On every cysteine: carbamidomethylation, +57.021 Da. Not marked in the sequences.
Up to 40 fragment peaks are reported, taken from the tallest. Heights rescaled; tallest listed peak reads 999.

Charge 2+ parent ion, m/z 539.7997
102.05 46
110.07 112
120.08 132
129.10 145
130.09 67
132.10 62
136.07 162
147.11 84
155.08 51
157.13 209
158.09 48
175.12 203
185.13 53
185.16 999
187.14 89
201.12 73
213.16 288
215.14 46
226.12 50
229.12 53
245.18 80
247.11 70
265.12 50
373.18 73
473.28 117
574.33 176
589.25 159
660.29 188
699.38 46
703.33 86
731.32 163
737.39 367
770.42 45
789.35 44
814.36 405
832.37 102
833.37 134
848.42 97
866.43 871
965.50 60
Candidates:
- LVEYTNALR - 99%
PTMs: none
Chemical formula: C48H79N13O15
Bonds covered: 6 of 8
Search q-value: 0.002
Neutral mass: 1077.585 Da
Assigned peaks: 185.16 [a2] | 866.43 [y7] | 737.39 [y6] | 213.16 [b2] | 157.13 [int AL-CO] | 175.12 [y1] | 574.33 [y5] | 136.07 [imm. Y] | 473.28 [y4] | 848.42 [y7-H2O] | 703.33 [b6-NH3] | 201.12 [int VE-CO] | 247.11 [int YT-H2O] | 965.50 [y8] | 229.12 [int VE] | 185.13 [int AL] | 265.12 [int YT] | 158.09 [y1-NH3] | 102.05 [imm. E]

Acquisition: The peptides come from proteins digested with trypsin. The mass spectrometer was Q Exactive. Where isotope peaks gave a fragment's charge, it was converted to its singly charged m/z.